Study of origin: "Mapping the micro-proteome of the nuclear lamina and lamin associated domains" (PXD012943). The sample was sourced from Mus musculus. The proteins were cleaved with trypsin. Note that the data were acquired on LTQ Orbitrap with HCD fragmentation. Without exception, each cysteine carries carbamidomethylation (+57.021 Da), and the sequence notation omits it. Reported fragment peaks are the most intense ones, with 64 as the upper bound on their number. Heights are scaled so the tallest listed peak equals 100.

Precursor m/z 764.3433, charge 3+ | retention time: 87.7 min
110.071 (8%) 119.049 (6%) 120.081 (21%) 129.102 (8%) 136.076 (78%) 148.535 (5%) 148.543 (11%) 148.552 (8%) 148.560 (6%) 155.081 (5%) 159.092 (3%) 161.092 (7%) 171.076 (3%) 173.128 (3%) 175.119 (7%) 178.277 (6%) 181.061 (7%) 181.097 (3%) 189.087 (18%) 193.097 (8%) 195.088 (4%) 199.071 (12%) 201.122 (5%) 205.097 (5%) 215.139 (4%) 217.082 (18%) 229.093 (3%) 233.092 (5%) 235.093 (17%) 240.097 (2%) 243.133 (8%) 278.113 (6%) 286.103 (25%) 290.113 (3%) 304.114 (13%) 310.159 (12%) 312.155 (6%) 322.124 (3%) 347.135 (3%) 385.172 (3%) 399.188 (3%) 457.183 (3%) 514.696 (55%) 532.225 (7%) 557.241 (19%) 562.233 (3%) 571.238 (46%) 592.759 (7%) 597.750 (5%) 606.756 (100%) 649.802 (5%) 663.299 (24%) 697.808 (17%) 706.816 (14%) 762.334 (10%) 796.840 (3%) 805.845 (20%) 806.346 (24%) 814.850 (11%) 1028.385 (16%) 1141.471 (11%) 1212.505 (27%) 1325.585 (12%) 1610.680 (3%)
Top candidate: HGAEHYW(+31.99)DLALSESVLESTD - 0.85
Elemental formula: C99H143N25O38
Theoretical neutral mass: 2290.0026 Da
Error: +2.4 ppm
Bonds covered: 11 of 19
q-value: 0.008
From protein: U4/U6 small nuclear ribonucleoprotein Prp3 (Prpf3, Q922U1)
Position in protein: 664-683
Taxon: Mus musculus
Precursor neutral mass: 2290.008 Da
Residues the ladder does not order: H1-G2, A3-H5, Y6-W7, E13-S14, V15-E17, T19-D20
Peak annotations:
606.756,b10++
136.076,Y immonium
514.696,b8++
571.238,b9++
1212.505,b10
663.299,b11++
806.346,b14-H2O++ 13C
805.845,b14-H2O++
217.082,y2-H2O
189.087,ST internal
697.808,b12-H2O++
235.093,y2
1028.385,b8
706.816,b12++
304.114,y3-H2O
1325.585,b11
814.850,b14++
1141.471,b9
762.334,b13-H2O++
243.133,LE internal
110.071,H immonium
161.092,ST-CO internal
532.225,b5
201.122,LS internal
597.750,b10-H2O++
215.139,LE-CO internal
195.088,b2
171.076,ST-H2O internal
322.124,y3
562.233,b9-H2O++
159.092,W immonium
457.183,b7++
173.128,LS-CO internal
1610.680,b14-H2O